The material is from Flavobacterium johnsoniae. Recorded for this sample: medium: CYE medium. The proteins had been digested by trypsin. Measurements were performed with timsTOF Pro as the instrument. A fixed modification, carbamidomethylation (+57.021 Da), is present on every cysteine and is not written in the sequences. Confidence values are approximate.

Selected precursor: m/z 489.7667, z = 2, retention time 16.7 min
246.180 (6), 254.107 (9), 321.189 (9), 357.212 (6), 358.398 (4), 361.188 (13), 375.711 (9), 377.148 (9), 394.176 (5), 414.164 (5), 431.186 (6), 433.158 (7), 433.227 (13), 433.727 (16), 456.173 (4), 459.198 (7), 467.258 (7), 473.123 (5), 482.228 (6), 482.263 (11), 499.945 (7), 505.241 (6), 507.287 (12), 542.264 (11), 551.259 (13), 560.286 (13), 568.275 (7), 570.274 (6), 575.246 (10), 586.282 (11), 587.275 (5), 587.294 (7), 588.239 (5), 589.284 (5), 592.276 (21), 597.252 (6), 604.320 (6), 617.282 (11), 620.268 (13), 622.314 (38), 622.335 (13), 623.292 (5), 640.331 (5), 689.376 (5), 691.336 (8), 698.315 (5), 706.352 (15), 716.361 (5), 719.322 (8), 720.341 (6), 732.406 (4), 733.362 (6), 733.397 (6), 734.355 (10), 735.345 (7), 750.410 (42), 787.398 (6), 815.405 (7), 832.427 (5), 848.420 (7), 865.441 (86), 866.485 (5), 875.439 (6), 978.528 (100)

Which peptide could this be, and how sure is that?
LDKDNFVK
P(correct): 99%

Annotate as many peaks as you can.
246.18 = y2 | 507.29 = y4 | 622.31 = y5 | 750.41 = y6 | 375.71 = y6^2+ | 865.44 = y7 | 433.23 = y7^2+ | 357.21 = b3 | 586.28 = b5 | 733.36 = b6 | 832.43 = b7 | 604.32 = y5-H2O | 732.41 = y6-H2O | 733.40 = y6-NH3 | 848.42 = y7-NH3 | 568.28 = b5-H2O | 815.41 = b7-NH3 | 978.53 = parent | 361.19 = internal NFV | 505.24 = internal KDNF

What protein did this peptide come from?
Uncharacterized protein (SAMN05444388_11124, A0A1M5T826), residues 154 to 161.

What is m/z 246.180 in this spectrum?
m/z 246.180 is y2: the last 2 residues (VK), charge 1+.

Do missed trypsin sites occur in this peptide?
Total missed: 1 (after K3).